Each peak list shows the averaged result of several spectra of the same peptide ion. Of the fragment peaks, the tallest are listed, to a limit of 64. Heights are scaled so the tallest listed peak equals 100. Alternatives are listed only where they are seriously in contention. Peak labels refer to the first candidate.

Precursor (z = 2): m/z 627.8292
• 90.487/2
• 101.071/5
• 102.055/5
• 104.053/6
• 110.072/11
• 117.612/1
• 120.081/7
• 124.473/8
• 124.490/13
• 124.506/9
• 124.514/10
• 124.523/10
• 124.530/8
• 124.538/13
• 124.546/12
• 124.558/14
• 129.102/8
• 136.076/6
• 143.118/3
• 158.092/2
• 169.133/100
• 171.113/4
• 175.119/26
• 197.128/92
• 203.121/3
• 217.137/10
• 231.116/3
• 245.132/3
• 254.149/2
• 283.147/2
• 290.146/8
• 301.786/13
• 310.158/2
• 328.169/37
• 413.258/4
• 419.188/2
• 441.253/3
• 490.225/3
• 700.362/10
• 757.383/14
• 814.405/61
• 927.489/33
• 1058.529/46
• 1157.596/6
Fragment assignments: 175.119 = y1, 290.146 = y2, 419.188 = y3, 490.225 = y4, 700.362 = y6, 757.383 = y7, 814.405 = y8, 927.489 = y9, 1058.529 = y10, 1157.596 = y11, 197.128 = b2, 328.169 = b3, 441.253 = b4, 158.092 = y1-NH3, 310.158 = b3-H2O, 169.133 = a2, 413.258 = a4, 143.118 = int. LG-CO, 171.113 = int. LG, 203.121 = int. VM-CO, 217.137 = int. ML-CO, 231.116 = int. VM, 245.132 = int. ML, 102.055 = imm(E), 104.053 = imm(M)
Rank 1: PVMLGGPLAEDR
Conf.: 99%
Chemical formula: C54H91N15O17S
Cleavages seen: 10 of 11
Source protein: UPF0301 protein YqgE (yqgE, P0A8W5)
Protein positions: 71-82

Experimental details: The sample under study is from Escherichia coli. Precursors were fragmented using HCD.